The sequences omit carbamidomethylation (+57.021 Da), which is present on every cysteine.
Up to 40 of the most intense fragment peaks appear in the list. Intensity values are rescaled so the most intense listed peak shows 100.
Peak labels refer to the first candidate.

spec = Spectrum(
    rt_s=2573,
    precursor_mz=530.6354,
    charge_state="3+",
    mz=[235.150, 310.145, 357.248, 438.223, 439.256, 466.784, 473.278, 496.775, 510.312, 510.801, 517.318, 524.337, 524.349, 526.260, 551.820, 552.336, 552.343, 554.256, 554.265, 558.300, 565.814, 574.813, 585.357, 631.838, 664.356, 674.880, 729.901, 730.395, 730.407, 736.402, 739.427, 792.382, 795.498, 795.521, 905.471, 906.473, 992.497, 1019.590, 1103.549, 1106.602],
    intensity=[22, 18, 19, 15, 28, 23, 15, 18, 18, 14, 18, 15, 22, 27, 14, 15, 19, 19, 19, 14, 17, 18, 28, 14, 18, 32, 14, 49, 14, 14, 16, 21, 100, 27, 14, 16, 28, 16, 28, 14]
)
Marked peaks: {"y3 +IPK": 357.248, "y5 +LD": 585.357, "y7 +PI": 795.498, "y8^2 +H": 466.784, "y9 +S": 1019.590, "y10^2 +E": 574.813, "y12^2 +SI": 674.880, "y10-18^2": 565.814, "y13-18^2": 729.901, "y13-17^2": 730.395, "b8-17^2": 438.223, "internal PILD": 439.256, "internal PILDI": 552.343, "y13-18^2 M+1": 730.407}
Suggested sequence: LQSIESHPILDIPK
Confidence: confident
PTMs: none
Calculated monoisotopic mass: 1588.8825 Da
Precursor error: +1.2 ppm
Explained intensity: 45%
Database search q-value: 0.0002
Protein: Ferredoxin--NADP reductase (NEF87_004805, A0ABY6HYA4)
Neutral mass: 1588.884 Da
Residues the ladder does not order: L1-Q2, S3-I4, P8-I9, L10-D11, I12-K14

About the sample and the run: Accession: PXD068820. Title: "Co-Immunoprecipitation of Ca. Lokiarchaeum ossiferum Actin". Source organism: Candidatus Lokiarchaeum ossiferum. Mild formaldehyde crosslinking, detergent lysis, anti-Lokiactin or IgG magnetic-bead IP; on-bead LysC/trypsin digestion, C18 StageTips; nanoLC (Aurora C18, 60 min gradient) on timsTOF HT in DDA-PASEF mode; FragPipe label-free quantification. Recorded for this sample: material: formaldehyde-crosslinked cell lysate; treatment: anti-Lokiactin antibody pull-down; extract: immunoprecipitation, on-bead digest. The protein sample was treated with trypsin for digestion. These spectra were measured on timsTOF HT.